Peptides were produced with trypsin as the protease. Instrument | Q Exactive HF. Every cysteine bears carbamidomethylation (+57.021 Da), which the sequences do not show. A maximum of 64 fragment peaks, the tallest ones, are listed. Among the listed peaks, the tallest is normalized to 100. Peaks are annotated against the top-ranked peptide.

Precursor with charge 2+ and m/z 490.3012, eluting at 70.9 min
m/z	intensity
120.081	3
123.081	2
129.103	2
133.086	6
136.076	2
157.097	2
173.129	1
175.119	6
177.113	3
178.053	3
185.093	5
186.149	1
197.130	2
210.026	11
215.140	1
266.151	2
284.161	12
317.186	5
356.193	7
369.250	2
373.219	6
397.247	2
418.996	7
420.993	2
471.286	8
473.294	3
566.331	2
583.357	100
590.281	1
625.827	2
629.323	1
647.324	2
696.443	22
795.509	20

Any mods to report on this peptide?
No, none.

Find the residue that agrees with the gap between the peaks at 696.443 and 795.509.
The spacing of 99.066 matches valine (V), whose residue mass is 99.068.

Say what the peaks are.
175.119 y1, 373.219 y3, 583.357 y5, 696.443 y6, 795.509 y7, 185.093 b2, 284.161 b3, 397.247 b4, 356.193 y3-NH3, 566.331 y5-NH3, 266.151 b3-H2O, 157.097 a2, 369.250 a4, 197.130 int PV

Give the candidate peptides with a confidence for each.
  SPVIPLPTR [very strong]

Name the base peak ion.
m/z 583.357 is identified as y5, representing the last 5 residues (PLPTR), charge 1+.